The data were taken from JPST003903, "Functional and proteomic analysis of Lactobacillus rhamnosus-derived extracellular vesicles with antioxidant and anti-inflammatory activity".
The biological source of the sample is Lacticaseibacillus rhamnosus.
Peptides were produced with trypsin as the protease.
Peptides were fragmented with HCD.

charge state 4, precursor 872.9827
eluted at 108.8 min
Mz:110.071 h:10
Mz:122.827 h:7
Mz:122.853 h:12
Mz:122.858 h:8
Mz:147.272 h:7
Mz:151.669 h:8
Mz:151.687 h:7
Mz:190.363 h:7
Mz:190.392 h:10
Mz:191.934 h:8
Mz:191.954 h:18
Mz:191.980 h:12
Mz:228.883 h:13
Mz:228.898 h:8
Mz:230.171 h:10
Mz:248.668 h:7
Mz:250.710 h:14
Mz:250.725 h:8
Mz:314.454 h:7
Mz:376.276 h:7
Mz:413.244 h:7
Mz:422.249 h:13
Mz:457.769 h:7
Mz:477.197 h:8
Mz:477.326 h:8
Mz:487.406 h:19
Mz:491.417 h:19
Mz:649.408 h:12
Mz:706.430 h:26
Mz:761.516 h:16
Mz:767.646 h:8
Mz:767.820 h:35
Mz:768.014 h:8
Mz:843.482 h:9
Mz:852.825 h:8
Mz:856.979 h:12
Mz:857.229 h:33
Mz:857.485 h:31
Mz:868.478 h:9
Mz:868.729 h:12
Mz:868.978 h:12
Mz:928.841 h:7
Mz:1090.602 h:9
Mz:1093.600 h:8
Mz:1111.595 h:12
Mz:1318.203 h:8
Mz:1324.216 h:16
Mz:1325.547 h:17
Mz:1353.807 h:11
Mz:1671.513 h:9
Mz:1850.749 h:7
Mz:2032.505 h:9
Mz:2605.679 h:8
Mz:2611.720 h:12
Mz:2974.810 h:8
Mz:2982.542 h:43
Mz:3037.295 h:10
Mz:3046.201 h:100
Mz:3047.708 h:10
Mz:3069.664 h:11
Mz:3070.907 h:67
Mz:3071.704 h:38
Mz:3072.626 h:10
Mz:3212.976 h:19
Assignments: 376.276: y1 +K[+229.1629]; 477.326: y2 +T; 649.408: y4 +TA; 706.430: y5 +G; 843.482: y6 +H; 422.249: y6++; 457.769: y7++ +A; 413.244: y6-H2O++; 856.979: precursor-CH4SO++++; 868.478: precursor-H2O++++; 868.729: precursor-NH3++++; 110.071: immonium H; 230.171: intact tag; 857.229: precursor-CH4SO++++ isotope; 857.485: precursor-CH4SO++++ 2nd isotope; 868.978: precursor-NH3++++ isotope
Rank 1: [+229.1629]-AM[+15.9949]QLAVEEAGIK[+229.1629]PSEVGYINAHGTATK[+229.1629] - tentative, 60% / another sequence or form - tentative, 40%